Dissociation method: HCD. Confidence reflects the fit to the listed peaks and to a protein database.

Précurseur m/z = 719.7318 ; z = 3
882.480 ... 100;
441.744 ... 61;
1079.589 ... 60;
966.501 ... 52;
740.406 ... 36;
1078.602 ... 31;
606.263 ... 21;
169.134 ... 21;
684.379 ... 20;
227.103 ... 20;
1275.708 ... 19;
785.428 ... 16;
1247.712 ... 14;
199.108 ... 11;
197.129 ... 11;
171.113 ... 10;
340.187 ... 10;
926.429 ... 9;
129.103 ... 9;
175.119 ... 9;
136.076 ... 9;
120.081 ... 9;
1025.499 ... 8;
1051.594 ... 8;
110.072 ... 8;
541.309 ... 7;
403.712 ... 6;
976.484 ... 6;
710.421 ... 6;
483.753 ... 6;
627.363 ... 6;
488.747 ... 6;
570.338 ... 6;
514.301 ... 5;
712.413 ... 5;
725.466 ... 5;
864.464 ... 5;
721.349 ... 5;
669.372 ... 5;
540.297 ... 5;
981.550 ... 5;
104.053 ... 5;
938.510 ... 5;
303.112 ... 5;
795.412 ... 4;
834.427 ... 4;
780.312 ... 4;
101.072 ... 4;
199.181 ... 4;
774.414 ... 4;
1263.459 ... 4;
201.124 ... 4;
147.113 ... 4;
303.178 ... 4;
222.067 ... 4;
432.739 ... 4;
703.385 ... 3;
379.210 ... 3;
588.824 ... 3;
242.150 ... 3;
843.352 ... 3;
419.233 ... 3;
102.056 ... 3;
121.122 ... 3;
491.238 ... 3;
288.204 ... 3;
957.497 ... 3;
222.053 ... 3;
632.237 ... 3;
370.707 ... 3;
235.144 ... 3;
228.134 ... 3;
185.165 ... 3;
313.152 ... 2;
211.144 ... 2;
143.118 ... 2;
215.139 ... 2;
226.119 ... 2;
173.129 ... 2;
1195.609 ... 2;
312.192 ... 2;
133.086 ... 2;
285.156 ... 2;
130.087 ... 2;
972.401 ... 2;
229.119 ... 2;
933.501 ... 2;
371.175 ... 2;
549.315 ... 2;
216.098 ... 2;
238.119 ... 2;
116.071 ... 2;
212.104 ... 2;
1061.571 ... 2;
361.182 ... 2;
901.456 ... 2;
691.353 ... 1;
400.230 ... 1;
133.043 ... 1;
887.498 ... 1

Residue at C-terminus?
R, arginine.

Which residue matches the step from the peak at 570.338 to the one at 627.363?
The step is 57.025; glycine (G) has residue mass 57.021 and matches it.

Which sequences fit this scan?
RGIVN(+0.98)GAAPELPVPTGGPAVGAR
Reliability: firm, 99%
Lower-ranked matches: none

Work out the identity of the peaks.
immonium E 102.056
int. GI-28 143.118
int. PV-28 169.134
int. GI 171.113
y1 175.119
int. PV 197.129
int. PT 199.108
int. LP 211.144
int. GGP 212.104
int. TGG 216.098
int. GPA 226.119
int. PE 227.103
int. AVG 228.134
y3 303.178
int. PTGG 313.152
int. PEL 340.187
b8^2 370.707
b9^2 419.233
y10-18^2 432.739
y10^2 441.744
b10^2 483.753
b11^2 540.297
b5 541.309
y6 570.338
b12^2 588.824
y7 627.363
b7 669.372
y8 684.379
a8 712.413
b8 740.406
y9 785.428
y10-18 864.464
y10 882.480
a10 938.510
b10 966.501
y11 981.550
a11 1051.594
b11-18 1061.571
y12 1078.602
b11 1079.589
a13 1247.712
b13 1275.708
Further peaks fit a co-eluting peptide: IHQIGPGMVQQIQSVC(+57.02)MEC(+57.02)QGHGER, 4+, precursor 720.59. Ions: y3 361.182, b3 379.210, b5 549.315, b7 703.385, b8 834.427, y7 843.352, b9 933.501, y8 972.401